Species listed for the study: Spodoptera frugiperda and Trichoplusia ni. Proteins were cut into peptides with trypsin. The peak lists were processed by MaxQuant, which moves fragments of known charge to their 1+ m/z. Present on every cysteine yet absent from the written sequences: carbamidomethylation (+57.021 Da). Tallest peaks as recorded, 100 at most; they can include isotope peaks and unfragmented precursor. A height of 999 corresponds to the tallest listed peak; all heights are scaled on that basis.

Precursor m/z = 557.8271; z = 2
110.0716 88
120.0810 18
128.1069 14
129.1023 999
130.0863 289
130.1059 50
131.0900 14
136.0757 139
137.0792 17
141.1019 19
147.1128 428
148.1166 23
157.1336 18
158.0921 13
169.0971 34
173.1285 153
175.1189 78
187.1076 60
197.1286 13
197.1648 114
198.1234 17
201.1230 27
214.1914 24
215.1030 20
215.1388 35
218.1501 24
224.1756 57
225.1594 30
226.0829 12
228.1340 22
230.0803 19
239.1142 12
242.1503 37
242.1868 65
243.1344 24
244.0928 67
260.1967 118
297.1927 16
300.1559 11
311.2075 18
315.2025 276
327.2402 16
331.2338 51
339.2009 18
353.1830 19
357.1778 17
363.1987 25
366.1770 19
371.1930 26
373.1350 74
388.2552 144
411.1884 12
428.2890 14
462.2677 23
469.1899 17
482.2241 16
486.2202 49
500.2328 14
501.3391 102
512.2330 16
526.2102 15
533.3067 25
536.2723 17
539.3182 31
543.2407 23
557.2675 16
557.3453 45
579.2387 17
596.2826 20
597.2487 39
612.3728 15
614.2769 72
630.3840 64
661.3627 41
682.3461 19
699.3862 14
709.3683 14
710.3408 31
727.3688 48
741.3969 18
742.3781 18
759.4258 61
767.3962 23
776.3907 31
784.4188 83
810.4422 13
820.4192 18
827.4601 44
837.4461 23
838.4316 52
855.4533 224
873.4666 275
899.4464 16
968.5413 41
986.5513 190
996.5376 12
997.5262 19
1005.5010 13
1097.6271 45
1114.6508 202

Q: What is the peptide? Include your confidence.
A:
#1 KLNEELGAIK (prob. 99%)

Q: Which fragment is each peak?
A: 129.1023 (y1-18), 130.0863 (y1-17), 130.1059 (y1-18 13C), 131.0900 (y1-17 13C), 147.1128 (y1), 148.1166 (y1 13C), 214.1914 (a2), 224.1756 (b2-18), 225.1594 (b2-17), 242.1503 (int(LGA)), 242.1868 (b2), 260.1967 (y2), 300.1559 (int(ELG)), 331.2338 (y3), 339.2009 (b3-17), 357.1778 (int(LNE)), 371.1930 (int(ELGA)), 373.1350 (int(NEE)), 388.2552 (y4), 486.2202 (int(LNEE)), 501.3391 (y5), 612.3728 (y6-18), 630.3840 (y6), 759.4258 (y7), 767.3962 (b7-17), 784.4188 (b7), 827.4601 (a8), 837.4461 (b8-18), 838.4316 (b8-17), 855.4533 (b8), 873.4666 (y8), 968.5413 (b9), 986.5513 (y9), 1114.6508 (precursor)

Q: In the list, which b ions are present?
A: b2, b7, b8 and b9.

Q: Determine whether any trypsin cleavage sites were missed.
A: 1 skipped, after K1.